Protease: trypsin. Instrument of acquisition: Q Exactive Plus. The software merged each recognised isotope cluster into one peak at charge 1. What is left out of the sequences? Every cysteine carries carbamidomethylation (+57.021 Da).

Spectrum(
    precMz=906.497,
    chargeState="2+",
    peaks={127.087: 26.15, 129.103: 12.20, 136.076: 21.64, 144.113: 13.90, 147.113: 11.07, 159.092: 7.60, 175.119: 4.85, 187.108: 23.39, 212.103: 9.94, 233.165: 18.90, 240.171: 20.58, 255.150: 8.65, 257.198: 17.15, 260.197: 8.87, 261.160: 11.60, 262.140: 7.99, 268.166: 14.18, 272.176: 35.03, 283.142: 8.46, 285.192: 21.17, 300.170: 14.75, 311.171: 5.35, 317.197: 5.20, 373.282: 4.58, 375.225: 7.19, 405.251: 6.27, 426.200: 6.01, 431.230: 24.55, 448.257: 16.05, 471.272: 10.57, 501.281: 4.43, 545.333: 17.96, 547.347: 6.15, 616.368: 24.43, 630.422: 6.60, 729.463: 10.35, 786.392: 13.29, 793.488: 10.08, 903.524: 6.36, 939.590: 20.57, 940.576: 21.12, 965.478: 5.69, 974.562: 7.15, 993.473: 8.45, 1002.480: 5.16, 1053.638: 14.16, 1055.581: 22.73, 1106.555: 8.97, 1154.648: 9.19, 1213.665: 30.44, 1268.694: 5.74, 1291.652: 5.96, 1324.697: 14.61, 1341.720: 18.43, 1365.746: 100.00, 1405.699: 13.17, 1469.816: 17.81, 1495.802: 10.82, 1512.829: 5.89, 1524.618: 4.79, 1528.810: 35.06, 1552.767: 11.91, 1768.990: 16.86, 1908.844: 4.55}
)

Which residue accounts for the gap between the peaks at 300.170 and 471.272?
The distance between the peaks is 171.102, which fits the residue mass of lysine (K) with carbamylation, 171.101.

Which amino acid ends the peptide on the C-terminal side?
K, that is, lysine.

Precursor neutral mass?
Neutral mass: 1810.979 Da; formula: (m/z − 1.00728) × 2.

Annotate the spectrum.
147.113 → y1 +K
262.140 → y2 +D
375.225 → y3 +L
545.333 → y5 +GL
616.368 → y6 +A
729.463 → y7 +L
939.590 → y9 +PL
1053.638 → y10 +N
1213.665 → y11 +C
1341.720 → y12 +Q
1512.829 → y13 +K(carb)
300.170 → b2 +WI
471.272 → b3 +K(carb)
1324.697 → b11
129.103 → y1-H2O
1495.802 → y13-NH3
272.176 → a2
159.092 → imm W

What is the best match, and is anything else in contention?
#1 WIK(carb)QCNPLLAGLLDK, probability 0.90

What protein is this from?
Alpha-1,4 glucan phosphorylase (TUM16652_09020, A0ABD0BL96), residues 457 to 471; the same sequence is also encoded elsewhere (other genes: 7).

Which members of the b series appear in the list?
b2, b3 and b11.